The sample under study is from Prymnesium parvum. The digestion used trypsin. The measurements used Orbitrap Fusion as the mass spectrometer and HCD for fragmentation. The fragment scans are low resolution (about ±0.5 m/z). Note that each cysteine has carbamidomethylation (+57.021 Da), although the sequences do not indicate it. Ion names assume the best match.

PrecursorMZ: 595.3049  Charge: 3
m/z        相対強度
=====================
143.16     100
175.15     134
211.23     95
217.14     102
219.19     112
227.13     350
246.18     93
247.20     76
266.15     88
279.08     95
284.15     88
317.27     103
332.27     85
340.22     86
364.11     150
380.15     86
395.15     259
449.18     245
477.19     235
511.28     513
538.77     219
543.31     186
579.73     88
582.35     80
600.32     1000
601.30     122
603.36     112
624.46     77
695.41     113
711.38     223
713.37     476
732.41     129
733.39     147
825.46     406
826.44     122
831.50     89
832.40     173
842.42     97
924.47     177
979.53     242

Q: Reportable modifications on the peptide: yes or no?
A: No reportable modification.

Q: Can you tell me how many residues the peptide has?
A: A total of 17 residues.

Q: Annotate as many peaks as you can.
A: {"175.15": "y1 +R", "246.18": "y2 +A", "317.27": "y3 +A", "511.28": "y5 +GH", "624.46": "y6 +I", "711.38": "y7 +S", "825.46": "y8 +N", "924.47": "y9 +V", "579.73": "y11^2 +SF", "713.37": "b7", "266.15": "b3-NH3", "395.15": "b4-NH3", "695.41": "b7-H2O", "842.42": "b8-H2O", "826.44": "y8+i"}

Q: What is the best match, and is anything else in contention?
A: QGPELTSFVNSIGHAAR
Conf.: almost certain, 99%

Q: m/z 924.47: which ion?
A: You are looking at y9 at m/z 924.47, which corresponds to the last 9 residues (VNSIGHAAR), charge 1+.

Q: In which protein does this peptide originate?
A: Cysteinyl-tRNA ligase anticodon binding domain-containing protein (AB1Y20_007417, A0AB34IW13), residues 268 to 284.

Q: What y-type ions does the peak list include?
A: y1, y2, y3, y5, y6, y7, y8, y9 and y11.